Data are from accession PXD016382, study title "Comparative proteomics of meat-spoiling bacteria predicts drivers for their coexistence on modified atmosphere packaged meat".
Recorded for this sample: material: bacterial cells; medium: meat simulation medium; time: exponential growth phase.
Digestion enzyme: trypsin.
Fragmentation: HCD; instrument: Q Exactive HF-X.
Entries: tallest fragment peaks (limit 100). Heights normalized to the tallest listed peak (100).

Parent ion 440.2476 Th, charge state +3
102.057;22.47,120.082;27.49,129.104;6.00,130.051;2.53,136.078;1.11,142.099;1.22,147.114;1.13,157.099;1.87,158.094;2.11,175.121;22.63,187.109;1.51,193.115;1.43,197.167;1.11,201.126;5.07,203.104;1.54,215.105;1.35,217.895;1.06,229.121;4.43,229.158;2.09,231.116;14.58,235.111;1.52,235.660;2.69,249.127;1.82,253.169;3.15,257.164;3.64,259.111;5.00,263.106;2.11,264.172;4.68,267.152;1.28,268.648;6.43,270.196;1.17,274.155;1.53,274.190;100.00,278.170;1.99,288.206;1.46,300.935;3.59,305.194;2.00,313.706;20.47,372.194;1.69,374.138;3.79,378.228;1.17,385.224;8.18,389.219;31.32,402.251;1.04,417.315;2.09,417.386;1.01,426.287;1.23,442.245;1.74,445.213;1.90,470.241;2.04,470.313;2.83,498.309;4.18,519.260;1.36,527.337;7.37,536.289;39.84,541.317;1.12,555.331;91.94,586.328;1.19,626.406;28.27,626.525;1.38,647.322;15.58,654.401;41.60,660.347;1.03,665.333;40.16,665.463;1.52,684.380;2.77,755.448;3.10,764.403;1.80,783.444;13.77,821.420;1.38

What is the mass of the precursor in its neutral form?
That works out to 1317.721 Da: (m/z − 1.00728) × 3.

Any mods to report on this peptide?
No, none.

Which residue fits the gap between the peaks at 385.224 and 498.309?
Gap 113.085: leucine or isoleucine (L/I), residue mass 113.084.

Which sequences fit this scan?
#1 LRDLGVEFDVR 99%

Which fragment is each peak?
102.057 imm E
120.082 imm F
129.104 int GV-CO
157.099 int GV
158.094 y1-NH3+
175.121 y1+
187.109 int DV-CO
193.115 b3++
201.126 int DL-CO
215.105 int DV
229.121 int DL
235.111 int FD-CO
253.169 b2-NH3+
257.164 y2-NH3+
263.106 int FD
268.648 y4++
270.196 b2+
274.190 y2+
278.170 b5++
372.194 y3-NH3+
385.224 b3+
389.219 y3+
442.245 int RDLG
470.313 a4+
498.309 b4+
519.260 y4-NH3+
527.337 a5+
536.289 y4+
555.331 b5+
626.406 a6+
647.322 y5-H2O+
654.401 b6+
665.333 y5+
755.448 a7+
764.403 y6+
783.444 b7+
821.420 y7+